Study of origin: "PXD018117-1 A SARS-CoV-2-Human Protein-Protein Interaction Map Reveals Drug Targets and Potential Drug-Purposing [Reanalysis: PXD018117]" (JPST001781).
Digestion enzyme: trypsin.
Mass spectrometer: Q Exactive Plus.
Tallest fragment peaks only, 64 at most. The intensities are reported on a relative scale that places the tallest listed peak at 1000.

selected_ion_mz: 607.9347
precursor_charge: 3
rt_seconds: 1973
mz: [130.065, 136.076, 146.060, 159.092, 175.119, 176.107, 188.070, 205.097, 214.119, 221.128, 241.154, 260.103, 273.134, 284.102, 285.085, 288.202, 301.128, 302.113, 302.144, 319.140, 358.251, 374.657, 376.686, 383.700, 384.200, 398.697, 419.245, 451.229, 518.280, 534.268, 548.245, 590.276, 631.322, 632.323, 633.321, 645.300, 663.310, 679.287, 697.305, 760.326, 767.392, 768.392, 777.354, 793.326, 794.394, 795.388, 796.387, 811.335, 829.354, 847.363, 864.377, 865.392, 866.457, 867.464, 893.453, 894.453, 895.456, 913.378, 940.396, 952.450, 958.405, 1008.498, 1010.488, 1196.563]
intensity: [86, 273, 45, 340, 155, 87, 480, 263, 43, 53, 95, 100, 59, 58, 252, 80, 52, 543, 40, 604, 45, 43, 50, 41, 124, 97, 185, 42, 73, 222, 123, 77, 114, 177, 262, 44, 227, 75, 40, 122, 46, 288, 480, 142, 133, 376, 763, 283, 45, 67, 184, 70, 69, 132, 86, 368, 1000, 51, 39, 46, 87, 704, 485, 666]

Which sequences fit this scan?
1. EAIHDMNFSNEDMIR (0.99)

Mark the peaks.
{"175.119": "y1", "288.202": "y2", "419.245": "y3", "534.268": "y4", "663.310": "y5", "777.354": "y6", "864.377": "y7", "451.229": "b4", "811.335": "b7", "958.405": "b8", "645.300": "y5-H2O", "760.326": "y6-NH3", "847.363": "y7-NH3", "548.245": "b5-H2O", "679.287": "b6-H2O", "793.326": "b7-H2O", "940.396": "b8-H2O"}

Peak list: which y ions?
y1, y2, y3, y4, y5, y6 and y7.

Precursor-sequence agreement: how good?
The expected m/z is 607.9347, making the error +0.1 ppm.

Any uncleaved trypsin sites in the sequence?
Count: 0.